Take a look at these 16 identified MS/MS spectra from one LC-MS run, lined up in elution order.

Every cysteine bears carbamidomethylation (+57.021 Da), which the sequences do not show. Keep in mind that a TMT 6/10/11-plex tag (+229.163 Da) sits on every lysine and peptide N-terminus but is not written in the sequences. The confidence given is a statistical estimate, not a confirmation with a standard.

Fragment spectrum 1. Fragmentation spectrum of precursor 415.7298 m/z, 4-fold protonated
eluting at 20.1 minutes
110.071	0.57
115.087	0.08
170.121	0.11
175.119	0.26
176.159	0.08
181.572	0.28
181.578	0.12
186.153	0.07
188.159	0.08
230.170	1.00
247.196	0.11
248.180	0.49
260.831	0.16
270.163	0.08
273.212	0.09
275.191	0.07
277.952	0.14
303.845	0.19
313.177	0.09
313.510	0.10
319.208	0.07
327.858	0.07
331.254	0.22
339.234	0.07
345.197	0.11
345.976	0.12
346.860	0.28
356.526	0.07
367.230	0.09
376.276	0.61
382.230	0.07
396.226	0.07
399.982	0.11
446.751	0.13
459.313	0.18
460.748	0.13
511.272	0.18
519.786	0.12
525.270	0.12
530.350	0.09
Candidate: HRREEEAM[+15.9949]K [95%]
Mods: oxidation on M8
Calculated mass: 1658.8928 Da
Intensity explained: 45%
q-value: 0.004
Protein match: 5'-deoxynucleotidase HDDC2 (Hddc2, Q3SXD3)
Matched peaks: immonium H 110.071; intact tag 230.170; b4+++ 270.163; b5+++ 313.177; b5+++ iso1 313.510; a1 339.234; b1 367.230; y1 376.276; b4-NH3++ 396.226; y2-CH4SO 459.313; b5-NH3++ 460.748; b6-NH3++ 525.270; y3-CH4SO 530.350

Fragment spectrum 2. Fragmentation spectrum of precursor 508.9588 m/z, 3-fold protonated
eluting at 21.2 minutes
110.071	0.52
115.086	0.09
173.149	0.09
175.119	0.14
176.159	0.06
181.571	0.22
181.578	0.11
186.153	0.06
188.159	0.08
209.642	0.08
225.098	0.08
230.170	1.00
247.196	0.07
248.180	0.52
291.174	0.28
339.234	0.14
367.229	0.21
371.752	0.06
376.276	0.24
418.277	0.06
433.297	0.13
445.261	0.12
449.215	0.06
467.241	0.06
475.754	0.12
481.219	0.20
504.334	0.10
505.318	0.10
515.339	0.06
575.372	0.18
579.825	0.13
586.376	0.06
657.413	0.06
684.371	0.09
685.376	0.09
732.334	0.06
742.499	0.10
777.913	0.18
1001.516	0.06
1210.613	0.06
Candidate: HPSRQDAAGK [99%]
Mods: only the fixed ones
Calculated mass: 1523.8574 Da
Intensity explained: 46%
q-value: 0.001
Protein match: Signal-induced proliferation-associated 1-like protein 3 (Sipa1l3, G3X9J0)
Matched peaks: immonium H 110.071; intact tag 230.170; a1 339.234; b1 367.229; y1 376.276; y2 433.297; b6-NH3++ 467.241; b6++ 475.754; y3 504.334; y4 575.372; y9++ 579.825

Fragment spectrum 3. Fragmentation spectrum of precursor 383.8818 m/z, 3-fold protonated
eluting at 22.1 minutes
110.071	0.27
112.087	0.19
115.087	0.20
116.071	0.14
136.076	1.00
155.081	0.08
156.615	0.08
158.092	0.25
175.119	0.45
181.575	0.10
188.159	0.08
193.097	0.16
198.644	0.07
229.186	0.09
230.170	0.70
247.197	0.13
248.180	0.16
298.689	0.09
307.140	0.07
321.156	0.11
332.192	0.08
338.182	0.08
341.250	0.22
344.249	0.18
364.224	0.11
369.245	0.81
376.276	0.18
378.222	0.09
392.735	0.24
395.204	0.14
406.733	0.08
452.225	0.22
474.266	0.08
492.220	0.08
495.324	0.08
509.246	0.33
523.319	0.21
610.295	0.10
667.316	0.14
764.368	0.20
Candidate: RPGTGGGYR [99%]
Mods: only the fixed ones
Calculated mass: 1148.6253 Da
Intensity explained: 55%
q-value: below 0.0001
Protein match: Protein shisa-7 (Shisa7, Q8C3Q5)
Matched peaks: immonium R-NH3 112.087; immonium Y 136.076; internal PG 155.081; y1-NH3 158.092; y1 175.119; intact tag 230.170; y2-NH3 321.156; y2 338.182; b6++ 378.222; y3 395.204; b7++ 406.733; y4 452.225; y5-NH3 492.220; y5 509.246; b3-NH3 523.319; y6 610.295; y7 667.316; y8 764.368

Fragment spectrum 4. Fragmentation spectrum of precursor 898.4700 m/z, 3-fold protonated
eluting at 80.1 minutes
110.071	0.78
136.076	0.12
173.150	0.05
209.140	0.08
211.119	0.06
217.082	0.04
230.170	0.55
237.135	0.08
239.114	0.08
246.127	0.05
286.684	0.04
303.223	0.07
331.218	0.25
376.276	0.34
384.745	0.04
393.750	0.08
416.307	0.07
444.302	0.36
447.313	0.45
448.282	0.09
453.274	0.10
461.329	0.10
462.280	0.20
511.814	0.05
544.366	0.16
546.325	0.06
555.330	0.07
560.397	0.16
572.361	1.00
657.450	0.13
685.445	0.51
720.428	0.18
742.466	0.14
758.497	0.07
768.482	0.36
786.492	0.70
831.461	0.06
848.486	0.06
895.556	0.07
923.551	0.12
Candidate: TLQITHVSEADSGNYQCIAK [99%]
Mods: only the fixed ones
Calculated mass: 2692.3896 Da
Intensity explained: 93%
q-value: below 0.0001
Protein match: Neuronal cell adhesion molecule (Nrcam, Q810U4)
Matched peaks: immonium H 110.071; immonium Y 136.076; internal HV-CO 209.140; internal TH-CO 211.119; internal SE 217.082; intact tag 230.170; internal HV 237.135; internal TH 239.114; a1 303.223; b1 331.218; y1 376.276; a2 416.307; b2 444.302; y2 447.313; b6-H2O++ 453.274; b6++ 462.280; b7++ 511.814; a3 544.366; b8-H2O++ 546.325; b8++ 555.330; y3 560.397; b3 572.361; a4 657.450; b4 685.445; y4 720.428; a5 758.497; b5-H2O 768.482; b5 786.492; y5-NH3 831.461; y5 848.486; a6 895.556; b6 923.551

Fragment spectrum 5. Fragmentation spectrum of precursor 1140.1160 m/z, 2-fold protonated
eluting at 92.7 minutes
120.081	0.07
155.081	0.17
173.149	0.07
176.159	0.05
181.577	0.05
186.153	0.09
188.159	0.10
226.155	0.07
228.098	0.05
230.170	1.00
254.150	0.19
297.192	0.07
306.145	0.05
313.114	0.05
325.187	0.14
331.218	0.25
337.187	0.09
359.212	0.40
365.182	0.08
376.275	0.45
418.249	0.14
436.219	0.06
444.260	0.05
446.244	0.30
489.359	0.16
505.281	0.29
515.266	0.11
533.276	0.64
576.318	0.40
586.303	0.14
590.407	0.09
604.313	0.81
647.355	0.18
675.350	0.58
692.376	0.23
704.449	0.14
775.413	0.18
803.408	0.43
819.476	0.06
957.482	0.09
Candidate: ESSAAQPGVAFSVDNTIK [99%]
Mods: only the fixed ones
Calculated mass: 2278.2211 Da
Intensity explained: 87%
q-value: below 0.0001
Protein match: Leucine-rich repeat protein SHOC-2 (Shoc2, O88520)
Matched peaks: immonium F 120.081; internal PG 155.081; intact tag 230.170; internal PGV 254.150; internal AFS 306.145; internal PGVA 325.187; a1 331.218; b1 359.212; y1 376.275; a2 418.249; b2 446.244; y2 489.359; a3 505.281; b3-H2O 515.266; b3 533.276; a4 576.318; b4-H2O 586.303; y3 590.407; b4 604.313; a5 647.355; b5 675.350; y4 704.449; a6 775.413; b6 803.408; y5 819.476; b8 957.482

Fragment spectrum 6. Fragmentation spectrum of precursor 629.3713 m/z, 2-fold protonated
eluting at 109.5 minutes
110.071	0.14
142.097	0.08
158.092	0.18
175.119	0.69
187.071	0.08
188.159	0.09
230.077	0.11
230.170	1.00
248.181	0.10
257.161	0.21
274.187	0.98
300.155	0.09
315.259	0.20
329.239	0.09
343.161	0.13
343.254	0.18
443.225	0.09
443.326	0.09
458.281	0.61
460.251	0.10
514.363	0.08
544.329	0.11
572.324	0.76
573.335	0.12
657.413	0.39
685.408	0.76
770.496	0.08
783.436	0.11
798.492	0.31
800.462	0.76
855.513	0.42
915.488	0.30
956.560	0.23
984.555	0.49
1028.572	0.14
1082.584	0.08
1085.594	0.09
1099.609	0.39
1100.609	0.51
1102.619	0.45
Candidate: LDNLLGEVR [99%]
Mods: only the fixed ones
Calculated mass: 1256.7291 Da
Intensity explained: 80%
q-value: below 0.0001
Protein match: Microtubule-actin cross-linking factor 1, isoforms 6/7 (Macf1, Q69ZZ9)
Matched peaks: y1-NH3 158.092; y1 175.119; internal GE 187.071; internal DN 230.077; intact tag 230.170; y2-NH3 257.161; y2 274.187; internal LGE 300.155; a1 315.259; internal DNL 343.161; b1 343.254; y4-NH3 443.225; b2 458.281; y4 460.251; a3 544.329; b3 572.324; y5 573.335; a4 657.413; b4 685.408; a5 770.496; y7-NH3 783.436; b5 798.492; y7 800.462; b6 855.513; y8 915.488; a7 956.560; b7 984.555

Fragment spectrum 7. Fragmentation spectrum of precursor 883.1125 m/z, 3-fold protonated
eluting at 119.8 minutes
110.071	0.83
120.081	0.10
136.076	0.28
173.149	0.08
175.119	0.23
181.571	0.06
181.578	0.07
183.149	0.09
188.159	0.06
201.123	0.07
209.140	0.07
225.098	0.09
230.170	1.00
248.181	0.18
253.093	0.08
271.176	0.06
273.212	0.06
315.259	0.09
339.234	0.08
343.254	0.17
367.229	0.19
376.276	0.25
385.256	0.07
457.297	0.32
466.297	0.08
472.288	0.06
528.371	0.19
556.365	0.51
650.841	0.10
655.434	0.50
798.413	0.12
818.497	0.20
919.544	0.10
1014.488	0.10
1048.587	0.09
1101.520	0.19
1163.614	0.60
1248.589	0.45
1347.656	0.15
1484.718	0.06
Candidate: LNVVYTEDHVFSSEYYSPLR [99%]
Mods: only the fixed ones
Calculated mass: 2646.3169 Da
Intensity explained: 84%
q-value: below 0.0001
Protein match: Ras GTPase-activating protein 3 (Rasa3, Q60790)
Matched peaks: immonium H 110.071; immonium F 120.081; immonium Y 136.076; y1 175.119; internal DH-CO 225.098; intact tag 230.170; internal DH 253.093; y2-NH3 271.176; a1 315.259; b1 343.254; y3 385.256; b2 457.297; y4 472.288; a3 528.371; b3 556.365; b9++ 650.841; b4 655.434; y6 798.413; b5 818.497; b6 919.544; y8 1014.488; b7 1048.587; y9 1101.520; b8 1163.614; y10 1248.589; y11 1347.656; y12 1484.718

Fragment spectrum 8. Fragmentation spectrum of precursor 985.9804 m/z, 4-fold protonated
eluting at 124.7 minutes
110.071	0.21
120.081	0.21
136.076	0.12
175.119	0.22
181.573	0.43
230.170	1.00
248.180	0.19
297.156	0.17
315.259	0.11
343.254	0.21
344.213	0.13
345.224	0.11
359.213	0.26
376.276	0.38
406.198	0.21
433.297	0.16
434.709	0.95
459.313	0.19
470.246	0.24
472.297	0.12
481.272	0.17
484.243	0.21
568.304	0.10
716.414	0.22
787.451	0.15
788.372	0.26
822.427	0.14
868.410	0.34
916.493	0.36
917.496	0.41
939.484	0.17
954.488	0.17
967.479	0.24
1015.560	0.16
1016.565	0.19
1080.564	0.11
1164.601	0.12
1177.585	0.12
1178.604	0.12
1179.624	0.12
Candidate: NHSEGGGVIVNNTESILM[+15.9949]SYDHVELTFNDM[+15.9949]K [90%]
Mods: oxidation on M18 and oxidation on M30
Calculated mass: 3939.9025 Da
Intensity explained: 51%
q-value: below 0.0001
Protein match: WW domain-binding protein 2 (Wbp2, P97765)
Matched peaks: immonium H 110.071; immonium F 120.081; immonium Y 136.076; intact tag 230.170; b1 344.213; y1 376.276; b6++ 406.198; b7++ 434.709; y2-CH4SO 459.313; b2 481.272; b8++ 484.243; b3 568.304; b7 868.410; a8 939.484; b8 967.479; b9 1080.564; b10 1179.624

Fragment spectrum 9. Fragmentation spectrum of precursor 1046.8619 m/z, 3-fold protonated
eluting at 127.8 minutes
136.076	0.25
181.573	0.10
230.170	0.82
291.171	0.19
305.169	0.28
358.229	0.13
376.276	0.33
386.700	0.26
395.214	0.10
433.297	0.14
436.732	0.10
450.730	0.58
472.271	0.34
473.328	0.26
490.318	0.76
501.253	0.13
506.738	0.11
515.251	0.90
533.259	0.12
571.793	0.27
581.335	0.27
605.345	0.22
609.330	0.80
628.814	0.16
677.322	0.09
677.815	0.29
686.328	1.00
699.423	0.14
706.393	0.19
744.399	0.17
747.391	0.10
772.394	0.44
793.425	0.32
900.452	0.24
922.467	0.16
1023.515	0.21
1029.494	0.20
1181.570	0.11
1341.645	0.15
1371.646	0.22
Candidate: QNHYQELNDILSLGNFTESTDGGK [99%]
Mods: only the fixed ones
Calculated mass: 3137.5671 Da
Intensity explained: 88%
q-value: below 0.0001
Protein match: Gamma-aminobutyric acid type B receptor subunit 2 (Gabbr2, Q80T41)
Matched peaks: immonium Y 136.076; intact tag 230.170; b3++ 305.169; b1 358.229; y1 376.276; b4++ 386.700; y2 433.297; b5++ 450.730; b2 472.271; y3 490.318; b6-NH3++ 506.738; b6++ 515.251; b7++ 571.793; a3 581.335; y4 605.345; b3 609.330; b8++ 628.814; b9-H2O++ 677.322; b9-NH3++ 677.815; b9++ 686.328; y5 706.393; a4 744.399; b4 772.394; y6 793.425; b5 900.452; y7 922.467; y8 1023.515; b6 1029.494; y11 1341.645; b9 1371.646

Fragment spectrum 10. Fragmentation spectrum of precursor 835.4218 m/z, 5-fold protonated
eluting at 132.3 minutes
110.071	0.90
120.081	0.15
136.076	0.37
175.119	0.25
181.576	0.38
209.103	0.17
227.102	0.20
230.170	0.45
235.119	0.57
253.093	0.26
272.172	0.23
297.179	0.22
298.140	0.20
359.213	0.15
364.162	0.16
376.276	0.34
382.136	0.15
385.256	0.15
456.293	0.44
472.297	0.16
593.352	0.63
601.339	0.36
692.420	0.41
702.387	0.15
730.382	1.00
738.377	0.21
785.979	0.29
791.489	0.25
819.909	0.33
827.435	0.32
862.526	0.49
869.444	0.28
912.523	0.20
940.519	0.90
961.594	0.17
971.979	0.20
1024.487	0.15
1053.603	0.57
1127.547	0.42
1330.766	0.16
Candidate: ELEEPLIPHEFYEQCIAHYESPEAAVAVVHALPR [90%]
Mods: only the fixed ones
Calculated mass: 4172.0880 Da
Intensity explained: 76%
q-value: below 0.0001
Protein match: Rho GTPase-activating protein 39 (Arhgap39, P59281)
Matched peaks: immonium H 110.071; immonium F 120.081; immonium Y 136.076; y1 175.119; internal AH 209.103; internal EP 227.102; intact tag 230.170; internal PH 235.119; y2 272.172; y5++ 297.179; internal PEA 298.140; b1 359.213; internal PHE 364.162; y3 385.256; y4 456.293; b2 472.297; y5 593.352; b3 601.339; y6 692.420; a4 702.387; b4 730.382; y7 791.489; b5 827.435; y8 862.526; a6 912.523; b6 940.519; y9 961.594; b7 1053.603

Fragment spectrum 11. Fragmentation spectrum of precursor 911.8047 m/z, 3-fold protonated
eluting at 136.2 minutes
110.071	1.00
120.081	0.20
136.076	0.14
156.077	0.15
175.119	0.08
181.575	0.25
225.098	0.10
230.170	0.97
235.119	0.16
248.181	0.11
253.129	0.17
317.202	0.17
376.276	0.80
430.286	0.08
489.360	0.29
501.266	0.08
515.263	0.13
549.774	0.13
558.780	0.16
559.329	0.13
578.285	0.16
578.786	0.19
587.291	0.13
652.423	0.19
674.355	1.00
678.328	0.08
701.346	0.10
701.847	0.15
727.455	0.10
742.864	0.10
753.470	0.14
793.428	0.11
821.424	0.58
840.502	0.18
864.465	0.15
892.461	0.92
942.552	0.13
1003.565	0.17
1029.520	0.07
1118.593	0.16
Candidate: SLEDFAHSGIDTIDYSTYLK [99%]
Mods: only the fixed ones
Calculated mass: 2732.3951 Da
Intensity explained: 87%
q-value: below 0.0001
Protein match: Prominin-1 (Prom1, O54990)
Matched peaks: immonium H 110.071; immonium F 120.081; immonium Y 136.076; internal HS 225.098; intact tag 230.170; b1 317.202; y1 376.276; b2 430.286; y2 489.360; b7++ 515.263; b8-H2O++ 549.774; b8++ 558.780; b3 559.329; b9-H2O++ 578.285; b9-H2O++ iso1 578.786; b9++ 587.291; y3 652.423; b4 674.355; b11++ 701.346; b11++ iso1 701.847; b12-H2O++ 742.864; y4 753.470; a5 793.428; b5 821.424; y5 840.502; a6 864.465; b6 892.461; y6 1003.565; b7 1029.520; y7 1118.593

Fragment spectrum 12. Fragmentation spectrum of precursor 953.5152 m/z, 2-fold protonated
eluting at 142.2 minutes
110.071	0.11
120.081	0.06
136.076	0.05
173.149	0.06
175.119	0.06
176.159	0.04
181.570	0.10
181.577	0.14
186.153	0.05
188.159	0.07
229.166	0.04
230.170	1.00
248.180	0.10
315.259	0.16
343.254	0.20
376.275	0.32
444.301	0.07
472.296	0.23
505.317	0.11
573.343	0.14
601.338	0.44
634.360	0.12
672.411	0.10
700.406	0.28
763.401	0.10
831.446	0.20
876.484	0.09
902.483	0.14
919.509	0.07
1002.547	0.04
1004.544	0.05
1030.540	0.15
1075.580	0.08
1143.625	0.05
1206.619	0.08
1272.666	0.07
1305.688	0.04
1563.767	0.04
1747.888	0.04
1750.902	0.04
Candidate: LEEVMAQLEEEK [99%]
Mods: only the fixed ones
Calculated mass: 1905.0171 Da
Intensity explained: 80%
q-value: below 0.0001
Protein match: Cortactin-binding protein 2 (Cttnbp2, B9EJA2)
Matched peaks: intact tag 230.170; a1 315.259; b1 343.254; y1 376.275; a2 444.301; b2 472.296; y2 505.317; a3 573.343; b3 601.338; y3 634.360; a4 672.411; b4 700.406; y4 763.401; b5 831.446; y5 876.484; b6 902.483; a7 1002.547; y6 1004.544; b7 1030.540; y7 1075.580; b8 1143.625; y8 1206.619; b9 1272.666; y9 1305.688; y11 1563.767

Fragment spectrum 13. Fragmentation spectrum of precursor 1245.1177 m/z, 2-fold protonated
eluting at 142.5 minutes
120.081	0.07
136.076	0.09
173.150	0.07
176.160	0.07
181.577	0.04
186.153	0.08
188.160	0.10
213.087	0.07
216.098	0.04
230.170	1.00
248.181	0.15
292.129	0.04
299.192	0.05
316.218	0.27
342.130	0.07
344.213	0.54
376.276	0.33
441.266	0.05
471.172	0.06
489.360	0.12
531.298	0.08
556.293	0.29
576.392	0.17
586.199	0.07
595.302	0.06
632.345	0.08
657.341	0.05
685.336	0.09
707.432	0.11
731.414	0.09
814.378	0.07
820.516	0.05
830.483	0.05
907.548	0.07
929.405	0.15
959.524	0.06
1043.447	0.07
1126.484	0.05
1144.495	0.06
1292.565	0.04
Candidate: NPDEEDNTFYQSLMSLK [99%]
Mods: only the fixed ones
Calculated mass: 2488.2198 Da
Intensity explained: 80%
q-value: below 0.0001
Protein match: Latexin (Lxn, P70202)
Matched peaks: immonium F 120.081; immonium Y 136.076; internal PD 213.087; internal NT 216.098; intact tag 230.170; internal YQ 292.129; a1 316.218; internal PDE 342.130; b1 344.213; y1 376.276; b2 441.266; internal PDEE 471.172; y2 489.360; b3 556.293; y3 576.392; internal PDEED 586.199; a4 657.341; b4 685.336; y4 707.432; b5 814.378; y5 820.516; y6 907.548; b6 929.405; b7 1043.447; b8-H2O 1126.484; b8 1144.495

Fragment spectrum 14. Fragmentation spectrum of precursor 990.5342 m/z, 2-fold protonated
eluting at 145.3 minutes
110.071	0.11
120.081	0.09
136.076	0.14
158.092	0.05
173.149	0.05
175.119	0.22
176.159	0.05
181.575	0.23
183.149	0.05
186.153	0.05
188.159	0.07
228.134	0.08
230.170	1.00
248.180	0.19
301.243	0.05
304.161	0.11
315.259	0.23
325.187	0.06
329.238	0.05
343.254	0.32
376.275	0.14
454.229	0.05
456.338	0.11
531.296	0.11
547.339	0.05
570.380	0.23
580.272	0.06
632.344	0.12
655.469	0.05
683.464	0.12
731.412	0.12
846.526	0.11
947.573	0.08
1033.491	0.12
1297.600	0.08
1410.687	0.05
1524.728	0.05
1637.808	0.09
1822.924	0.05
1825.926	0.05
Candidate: ILNLYTPLNEFEER [99%]
Mods: only the fixed ones
Calculated mass: 1979.0567 Da
Intensity explained: 69%
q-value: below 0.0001
Protein match: Unconventional myosin-Vb (Myo5b, P21271)
Matched peaks: immonium F 120.081; immonium Y 136.076; y1-NH3 158.092; y1 175.119; internal LN 228.134; intact tag 230.170; y2 304.161; a1 315.259; internal PLN 325.187; b1 343.254; internal PLNE 454.229; b2 456.338; b3 570.380; y4 580.272; a4 655.469; b4 683.464; b5 846.526; b6 947.573; y8 1033.491; y10 1297.600; y11 1410.687; y12 1524.728; y13 1637.808

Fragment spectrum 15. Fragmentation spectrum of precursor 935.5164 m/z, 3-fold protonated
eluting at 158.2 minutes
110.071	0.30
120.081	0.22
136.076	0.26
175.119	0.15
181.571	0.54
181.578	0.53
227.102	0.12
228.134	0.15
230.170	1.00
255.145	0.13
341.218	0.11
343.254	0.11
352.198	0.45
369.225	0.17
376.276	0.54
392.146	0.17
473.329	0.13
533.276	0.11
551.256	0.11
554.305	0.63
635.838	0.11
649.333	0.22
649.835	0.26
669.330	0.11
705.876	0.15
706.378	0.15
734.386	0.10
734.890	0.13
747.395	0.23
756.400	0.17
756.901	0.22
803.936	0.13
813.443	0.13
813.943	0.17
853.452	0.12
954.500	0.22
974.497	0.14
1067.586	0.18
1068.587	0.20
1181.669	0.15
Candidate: ALDREEQPELTLILTALDGGAPPR [90%]
Mods: only the fixed ones
Calculated mass: 2803.5283 Da
Intensity explained: 53%
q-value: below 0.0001
Matched peaks: y1 175.119; intact tag 230.170; y2-NH3 255.145; y3-NH3 352.198; y3 369.225; y6 554.305; b9++ 649.333; b9++ iso1 649.835; y7 669.330; b10++ 705.876; b10++ iso1 706.378; b11-H2O++ 747.395; b11++ 756.400; b11++ iso1 756.901; b12-H2O++ 803.936; y9 853.452; y10 954.500; y11 1067.586; y11 iso1 1068.587

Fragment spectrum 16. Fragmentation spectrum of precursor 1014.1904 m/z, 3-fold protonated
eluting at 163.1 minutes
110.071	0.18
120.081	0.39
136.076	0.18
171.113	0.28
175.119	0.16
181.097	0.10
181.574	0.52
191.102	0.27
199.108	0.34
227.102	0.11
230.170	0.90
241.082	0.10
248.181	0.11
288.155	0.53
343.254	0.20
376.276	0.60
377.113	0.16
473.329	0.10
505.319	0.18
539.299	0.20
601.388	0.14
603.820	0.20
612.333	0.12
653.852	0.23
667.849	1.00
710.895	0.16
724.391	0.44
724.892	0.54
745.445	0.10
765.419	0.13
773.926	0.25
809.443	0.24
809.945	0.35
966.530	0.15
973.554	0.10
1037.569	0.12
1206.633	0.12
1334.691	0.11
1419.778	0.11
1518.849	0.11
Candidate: RNIATYEEQLVALFGTNM[+15.9949]DIVEPTA [90%]
Mods: oxidation on M18
Calculated mass: 3039.5426 Da
Intensity explained: 58%
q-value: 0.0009
Protein match: cAMP-dependent protein kinase type II-beta regulatory subunit (Prkar2b, P31324)
Matched peaks: immonium F 120.081; immonium Y 136.076; y2 191.102; intact tag 230.170; y3 288.155; internal NM[+15.9949]D 377.113; b7++ 539.299; b8++ 603.820; b9++ 667.849; b10++ 724.391; b10++ iso1 724.892; b11-NH3++ 765.419; b11++ 773.926; b12++ 809.443; b12++ iso1 809.945; b8 1206.633; b9 1334.691

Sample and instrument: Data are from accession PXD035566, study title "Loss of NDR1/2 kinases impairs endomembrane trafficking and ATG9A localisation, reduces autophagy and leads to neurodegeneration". The biological source of the sample is Mus musculus. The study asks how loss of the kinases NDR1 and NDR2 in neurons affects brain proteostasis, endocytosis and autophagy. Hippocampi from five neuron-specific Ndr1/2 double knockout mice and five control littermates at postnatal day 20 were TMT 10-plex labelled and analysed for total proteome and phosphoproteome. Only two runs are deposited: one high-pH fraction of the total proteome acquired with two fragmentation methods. Sample details: strain: C57BL/6J background; material: hippocampus; time: postnatal day 20; extract: total proteome (phospho-enrichment flow-through), high-pH reversed-phase fraction; tmt mix: 5 control and 5 Ndr1/2 double knockout hippocampi; fraction: high-pH fraction 4. Proteolysis was carried out with trypsin. Fragmentation: HCD; instrument: Orbitrap Eclipse.